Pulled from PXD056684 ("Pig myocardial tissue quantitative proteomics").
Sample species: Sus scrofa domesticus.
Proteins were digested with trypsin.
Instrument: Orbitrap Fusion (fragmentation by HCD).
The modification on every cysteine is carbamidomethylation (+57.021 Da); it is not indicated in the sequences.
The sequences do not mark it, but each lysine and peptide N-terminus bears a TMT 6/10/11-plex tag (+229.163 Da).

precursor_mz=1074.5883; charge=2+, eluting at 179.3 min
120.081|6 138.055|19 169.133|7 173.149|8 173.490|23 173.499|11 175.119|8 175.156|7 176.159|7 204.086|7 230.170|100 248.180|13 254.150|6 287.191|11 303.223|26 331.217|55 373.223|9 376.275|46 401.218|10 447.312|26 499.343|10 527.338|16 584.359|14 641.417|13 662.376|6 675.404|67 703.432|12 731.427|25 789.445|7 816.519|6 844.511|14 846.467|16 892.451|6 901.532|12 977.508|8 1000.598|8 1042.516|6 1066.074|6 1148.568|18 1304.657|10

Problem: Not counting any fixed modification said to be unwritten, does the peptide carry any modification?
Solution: None.

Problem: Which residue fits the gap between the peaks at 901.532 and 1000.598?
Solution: Delta = 99.066; match: valine (V) (residue mass 99.068).

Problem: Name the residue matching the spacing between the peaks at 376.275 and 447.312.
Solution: Measured gap 71.037 versus residue mass 71.037: a match to alanine (A).

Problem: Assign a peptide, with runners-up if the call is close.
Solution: TPVGFIGVGNMGNPMAK
Reliability: 99%
Alternative assignments: none

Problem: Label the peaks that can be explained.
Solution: 120.08 -> imm. F, 230.17 -> cleaved tag, 254.15 -> internal PVG, 303.22 -> a1+, 331.22 -> b1+, 376.28 -> y1+, 401.22 -> internal PVGF, 447.31 -> y2+, 499.34 -> a3+, 527.34 -> b3+, 584.36 -> b4+, 675.40 -> y4+, 703.43 -> a5+, 731.43 -> b5+, 789.45 -> y5+, 816.52 -> a6+, 844.51 -> b6+, 846.47 -> y6+, 901.53 -> b7+, 977.51 -> y7+, 1000.60 -> b8+, 1066.07 -> prec-NH3++, 1148.57 -> y9+, 1304.66 -> y11+

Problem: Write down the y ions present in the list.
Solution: y1, y2, y4, y5, y6, y7, y9 and y11.

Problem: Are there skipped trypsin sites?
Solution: The peptide contains none.

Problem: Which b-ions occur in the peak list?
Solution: b1, b3, b4, b5, b6, b7 and b8.

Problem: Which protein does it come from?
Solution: 3-hydroxyisobutyrate dehydrogenase, mitochondrial (HIBADH, A0A0B8S072), residues 40 to 56.